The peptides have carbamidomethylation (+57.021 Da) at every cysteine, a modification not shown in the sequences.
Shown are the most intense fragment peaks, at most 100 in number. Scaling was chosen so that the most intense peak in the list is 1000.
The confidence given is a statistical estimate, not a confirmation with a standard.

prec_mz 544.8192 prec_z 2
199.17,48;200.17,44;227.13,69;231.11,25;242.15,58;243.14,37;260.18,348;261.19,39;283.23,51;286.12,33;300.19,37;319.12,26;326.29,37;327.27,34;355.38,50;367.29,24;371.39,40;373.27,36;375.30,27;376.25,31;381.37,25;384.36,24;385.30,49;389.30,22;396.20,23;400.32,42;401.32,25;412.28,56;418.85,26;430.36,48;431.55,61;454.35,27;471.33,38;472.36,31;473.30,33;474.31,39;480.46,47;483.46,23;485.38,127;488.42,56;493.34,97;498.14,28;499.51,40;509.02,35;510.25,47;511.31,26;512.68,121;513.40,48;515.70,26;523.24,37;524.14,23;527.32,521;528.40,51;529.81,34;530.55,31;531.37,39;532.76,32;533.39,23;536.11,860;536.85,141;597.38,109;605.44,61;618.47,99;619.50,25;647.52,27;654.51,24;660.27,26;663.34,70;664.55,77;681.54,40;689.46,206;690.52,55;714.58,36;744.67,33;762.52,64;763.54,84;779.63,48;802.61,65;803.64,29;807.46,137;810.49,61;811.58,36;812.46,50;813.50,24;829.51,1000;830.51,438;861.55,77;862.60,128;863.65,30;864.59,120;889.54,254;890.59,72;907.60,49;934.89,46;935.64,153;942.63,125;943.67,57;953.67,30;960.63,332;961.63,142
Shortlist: {"KASIASGVDIK": "firm, 99%"}
Modified residues: none
Molecular formula: C47H85N13O16
Monoisotopic mass: 1087.6237 Da
Error: +0.1 ppm
Cleavages seen: 10 of 10
Order not fixed by the main ion series: none
Peaks accounted for: y2 at 260.18 | y3 at 375.30 | b4 at 400.32 | b5-NH3 at 454.35 | b5 at 471.33 | y4 at 474.31 | y5-H2O at 513.40 | y5 at 531.37 | precursor-H2O(2+) at 536.11 | b7-H2O at 597.38 | y6 at 618.47 | y6 isotope at 619.50 | y7 at 689.46 | y7 isotope at 690.52 | b8 at 714.58 | y8 at 802.61 | y8 isotope at 803.64 | b9-NH3 at 812.46 | b9-NH3 isotope at 813.50 | b9 at 829.51 | b9 isotope at 830.51 | y9 at 889.54 | y9 isotope at 890.59 | b10 at 942.63 | y10 at 960.63 | y10 isotope at 961.63

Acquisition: In terms of species, the sample is from Staphylococcus aureus subsp. aureus str. Newman. The digestion used trypsin. These are CID spectra. Low-resolution MS/MS; allow 0.5 m/z on fragment masses.